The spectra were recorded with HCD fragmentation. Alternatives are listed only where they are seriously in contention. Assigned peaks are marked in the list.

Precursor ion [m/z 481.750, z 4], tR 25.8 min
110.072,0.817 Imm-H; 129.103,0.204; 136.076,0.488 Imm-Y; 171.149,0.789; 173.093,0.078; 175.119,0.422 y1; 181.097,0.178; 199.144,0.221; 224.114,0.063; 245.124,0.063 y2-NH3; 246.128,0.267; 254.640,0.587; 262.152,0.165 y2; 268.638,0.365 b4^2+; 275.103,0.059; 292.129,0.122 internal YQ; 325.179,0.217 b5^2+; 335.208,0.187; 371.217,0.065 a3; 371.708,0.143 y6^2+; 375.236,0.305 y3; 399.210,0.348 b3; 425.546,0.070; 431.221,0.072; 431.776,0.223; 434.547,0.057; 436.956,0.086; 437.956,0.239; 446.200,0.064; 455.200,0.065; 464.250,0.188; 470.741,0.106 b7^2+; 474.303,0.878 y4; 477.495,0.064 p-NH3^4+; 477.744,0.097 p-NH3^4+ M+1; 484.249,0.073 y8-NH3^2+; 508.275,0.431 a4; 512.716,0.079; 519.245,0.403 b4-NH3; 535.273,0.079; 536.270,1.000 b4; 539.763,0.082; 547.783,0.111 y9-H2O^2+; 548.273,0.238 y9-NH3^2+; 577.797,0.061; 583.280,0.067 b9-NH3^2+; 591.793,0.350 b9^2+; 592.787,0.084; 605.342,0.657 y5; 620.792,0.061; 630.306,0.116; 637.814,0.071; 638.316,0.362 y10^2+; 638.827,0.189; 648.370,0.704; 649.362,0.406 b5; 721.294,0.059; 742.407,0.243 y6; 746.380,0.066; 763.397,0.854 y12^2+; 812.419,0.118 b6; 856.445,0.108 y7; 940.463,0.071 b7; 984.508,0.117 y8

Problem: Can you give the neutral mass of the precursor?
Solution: Using (m/z − 1.00728) × 4, the mass is 1922.971 Da.

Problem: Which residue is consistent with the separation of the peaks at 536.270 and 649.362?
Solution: Gap of 113.092 observed, consistent with residue mass 113.084 for leucine or isoleucine (L/I).

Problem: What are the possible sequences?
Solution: RQNHIYQQNHMVLSR
Confidence: 0.99

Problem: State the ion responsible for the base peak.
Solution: m/z 536.270 corresponds to b4, i.e. the first 4 residues (RQNH), charge 1+.